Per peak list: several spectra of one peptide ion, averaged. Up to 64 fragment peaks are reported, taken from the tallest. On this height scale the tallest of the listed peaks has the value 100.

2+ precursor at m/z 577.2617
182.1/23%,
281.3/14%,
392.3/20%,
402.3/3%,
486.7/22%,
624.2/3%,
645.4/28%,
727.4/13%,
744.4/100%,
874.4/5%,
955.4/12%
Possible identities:
  SEQWNVEVY, probability 0.65
  AEQW[+15.9949]NVEVY, probability 0.20
More than one sequence is compatible with the scan.
Matched peaks for the first candidate: 744.4 [b(6)+]; 645.4 [b(5)+]; 182.1 [y(1)+]; 392.3 [y(3)-H2O+]; 281.3 [y(2)+]; 727.4 [b(6)-NH3+]; 955.4 [b(8)-NH3+]

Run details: Organism: Arabidopsis thaliana. Note that fragmentation was by CID. Fragment masses are of low resolution, good to about 0.5 m/z.